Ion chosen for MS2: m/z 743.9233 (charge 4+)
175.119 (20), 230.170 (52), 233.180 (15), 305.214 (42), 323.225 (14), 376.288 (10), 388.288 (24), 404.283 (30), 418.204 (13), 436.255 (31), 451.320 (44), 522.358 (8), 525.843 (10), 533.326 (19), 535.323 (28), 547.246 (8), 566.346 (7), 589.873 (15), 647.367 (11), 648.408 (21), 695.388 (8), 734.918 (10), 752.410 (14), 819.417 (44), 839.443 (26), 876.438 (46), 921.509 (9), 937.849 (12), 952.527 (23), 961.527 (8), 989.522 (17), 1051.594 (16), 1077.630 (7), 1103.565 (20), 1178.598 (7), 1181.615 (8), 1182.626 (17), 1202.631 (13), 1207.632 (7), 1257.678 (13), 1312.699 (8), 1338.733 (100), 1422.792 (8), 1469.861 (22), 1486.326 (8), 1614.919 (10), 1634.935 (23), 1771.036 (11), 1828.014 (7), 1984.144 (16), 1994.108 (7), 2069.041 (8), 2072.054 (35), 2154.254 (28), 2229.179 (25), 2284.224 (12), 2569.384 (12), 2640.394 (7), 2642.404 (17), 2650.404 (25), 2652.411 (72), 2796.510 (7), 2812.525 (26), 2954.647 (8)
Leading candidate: [TMTpro]-VENGDGINVK[TMTpro]PVYK[TMTpro]ENER
Probability: 0.75
Not ruled out: [TMTpro]-VENGDGLNVK[TMTpro]PVYK[TMTpro]ENER (prob. 0.25)
The sequence fits with Ile and with Leu.
Peak assignments, assuming the first:
175.119	y1
305.214	intact tag
376.288	a1
404.283	b1
418.204	y3
533.326	b2
547.246	y4
647.367	b3
819.417	b5
876.438	b6
961.527	a7
989.522	b7
1077.630	y13^2
1103.565	b8
1202.631	b9
1338.733	y8
1634.935	b10
1771.036	y9
1984.144	y11
1994.108	b13
2154.254	y13
2569.384	y17

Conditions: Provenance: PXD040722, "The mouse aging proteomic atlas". Biological source: Mus musculus. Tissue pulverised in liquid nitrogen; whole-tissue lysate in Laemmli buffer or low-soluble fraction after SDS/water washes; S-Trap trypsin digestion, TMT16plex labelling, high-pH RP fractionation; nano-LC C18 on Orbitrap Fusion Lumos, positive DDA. Recorded for this sample: strain: C57BL/6J; genotype: wild type; mixed in run: ages 6, 15, 24 and 30 months. Digestion enzyme: trypsin. Instrument of acquisition: Orbitrap Fusion Lumos.